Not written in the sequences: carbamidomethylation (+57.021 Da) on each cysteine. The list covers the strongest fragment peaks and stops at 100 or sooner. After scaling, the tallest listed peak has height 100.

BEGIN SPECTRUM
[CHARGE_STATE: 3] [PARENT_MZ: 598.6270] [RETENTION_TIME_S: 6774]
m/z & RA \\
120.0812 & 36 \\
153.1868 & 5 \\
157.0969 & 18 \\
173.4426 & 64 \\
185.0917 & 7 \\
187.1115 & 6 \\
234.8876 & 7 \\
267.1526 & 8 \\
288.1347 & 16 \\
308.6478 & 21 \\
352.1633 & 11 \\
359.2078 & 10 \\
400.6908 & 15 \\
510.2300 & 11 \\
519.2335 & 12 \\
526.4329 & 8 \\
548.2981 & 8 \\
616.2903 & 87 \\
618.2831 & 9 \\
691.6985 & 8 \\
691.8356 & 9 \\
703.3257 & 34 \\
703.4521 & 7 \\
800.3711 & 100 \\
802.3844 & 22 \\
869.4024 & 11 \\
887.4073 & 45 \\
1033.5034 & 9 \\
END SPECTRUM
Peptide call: ASFFGIGGAVSPSPCSPR
Conf.: good
Also possible: nothing close
Calculated monoisotopic mass: 1792.8567 Da
Source protein: Serine/threonine-protein kinase Nek1 (Nek1, P51954)
Stretches of unproven order: A1-G5, I6-V10, S16-R18
Peaks accounted for: 359.2078 = y3, 519.2335 = y4, 616.2903 = y5, 308.6478 = y5^2+, 703.3257 = y6, 352.1633 = y6^2+, 800.3711 = y7, 400.6908 = y7^2+, 887.4073 = y8, 510.2300 = b5, 869.4024 = y8-H2O, 288.1347 = b3-H2O, 157.0969 = internal-SP-CO, 185.0917 = internal-SP, 120.0812 = Imm-F

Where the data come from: Species: Mus musculus. Conditions of this sample: material: testis lysate; treatment: SLX/SLXL1 antibody immunoprecipitation. The protease here was trypsin. Fragment ions were generated by HCD.